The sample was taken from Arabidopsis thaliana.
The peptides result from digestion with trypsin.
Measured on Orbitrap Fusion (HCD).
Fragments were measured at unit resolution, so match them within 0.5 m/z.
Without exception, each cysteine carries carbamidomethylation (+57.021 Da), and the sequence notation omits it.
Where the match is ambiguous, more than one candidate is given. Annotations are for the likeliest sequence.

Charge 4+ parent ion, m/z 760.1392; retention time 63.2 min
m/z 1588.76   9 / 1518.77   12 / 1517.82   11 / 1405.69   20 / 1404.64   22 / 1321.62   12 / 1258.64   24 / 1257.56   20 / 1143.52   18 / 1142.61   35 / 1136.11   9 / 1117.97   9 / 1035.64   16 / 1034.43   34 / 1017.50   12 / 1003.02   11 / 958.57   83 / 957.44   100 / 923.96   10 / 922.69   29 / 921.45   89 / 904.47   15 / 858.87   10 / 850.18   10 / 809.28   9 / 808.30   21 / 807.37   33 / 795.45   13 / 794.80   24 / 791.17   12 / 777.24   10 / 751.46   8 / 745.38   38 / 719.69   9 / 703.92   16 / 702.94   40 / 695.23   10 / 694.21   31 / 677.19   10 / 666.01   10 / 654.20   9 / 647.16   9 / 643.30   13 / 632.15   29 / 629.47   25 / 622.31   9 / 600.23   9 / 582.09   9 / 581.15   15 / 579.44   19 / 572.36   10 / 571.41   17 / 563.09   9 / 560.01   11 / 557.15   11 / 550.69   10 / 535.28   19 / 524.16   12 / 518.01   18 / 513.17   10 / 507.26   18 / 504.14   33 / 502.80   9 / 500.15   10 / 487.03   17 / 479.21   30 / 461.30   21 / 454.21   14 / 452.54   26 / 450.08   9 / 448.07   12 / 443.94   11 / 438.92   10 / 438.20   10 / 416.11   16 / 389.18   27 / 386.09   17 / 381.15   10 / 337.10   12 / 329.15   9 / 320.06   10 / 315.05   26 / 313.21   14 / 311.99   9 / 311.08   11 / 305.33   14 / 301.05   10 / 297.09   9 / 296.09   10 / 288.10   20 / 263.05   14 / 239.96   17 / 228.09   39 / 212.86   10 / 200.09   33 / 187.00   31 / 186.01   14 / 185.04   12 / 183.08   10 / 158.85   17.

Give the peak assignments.
200.09 (a2) | 228.09 (b2) | 313.21 (a3) | 381.15 (b4-NH3) | 389.18 (y3) | 461.30 (b9++) | 479.21 (y8++) | 504.14 (y4) | 507.26 (a5) | 535.28 (b5) | 622.31 (b6) | 702.94 (y12++) | 745.38 (y6) | 794.80 (y14++) | 807.37 (b8) | 808.30 (b8 13C) | 858.87 (y15++) | 921.45 (b9) | 957.44 (y8) | 1034.43 (b10) | 1142.61 (y10) | 1143.52 (y10 13C) | 1257.56 (y11) | 1258.64 (b24-H2O++) | 1321.62 (b13) | 1404.64 (y12) | 1517.82 (y13) | 1518.77 (y13 13C) | 1588.76 (y14)

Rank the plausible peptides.
LNIGHSNANITGEQALFDGQPDLKDRIT (prob. 0.99)

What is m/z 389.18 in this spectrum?
Assignment for m/z 389.18: y3, i.e. the last 3 residues (RIT), charge 1+.

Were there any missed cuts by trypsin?
2 missed, following K24 and R26.

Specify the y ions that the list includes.
y3, y4, y6, y8, y10, y11, y12, y13, y14 and y15.

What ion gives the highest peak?
m/z 957.44 is labelled y8, which refers to the last 8 residues (PDLKDRIT), charge 1+.